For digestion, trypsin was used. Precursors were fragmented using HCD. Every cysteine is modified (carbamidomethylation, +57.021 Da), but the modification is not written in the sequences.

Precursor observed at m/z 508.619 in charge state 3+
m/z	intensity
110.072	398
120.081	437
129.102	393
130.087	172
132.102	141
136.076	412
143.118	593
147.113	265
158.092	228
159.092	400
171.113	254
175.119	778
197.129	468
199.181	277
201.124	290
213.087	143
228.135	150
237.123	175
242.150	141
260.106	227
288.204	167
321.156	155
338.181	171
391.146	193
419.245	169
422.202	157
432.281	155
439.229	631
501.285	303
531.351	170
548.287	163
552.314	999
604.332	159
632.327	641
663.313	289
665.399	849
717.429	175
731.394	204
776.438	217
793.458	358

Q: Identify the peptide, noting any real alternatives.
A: KIMGAMVQIITYR (very strong)

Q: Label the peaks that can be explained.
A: y1 = 175.119; y2 = 338.181; y3 = 439.229; y4 = 552.314; y5 = 665.399; y6 = 793.458; b5 = 501.285; b6 = 632.327; b7 = 731.394; y1-NH3 = 158.092; y2-NH3 = 321.156; y3-NH3 = 422.202; y6-NH3 = 776.438; a6 = 604.332; int(VQ) = 228.135; int(QI) = 242.150; int(MGA) = 260.106; int(MGAM) = 391.146; Y immonium = 136.076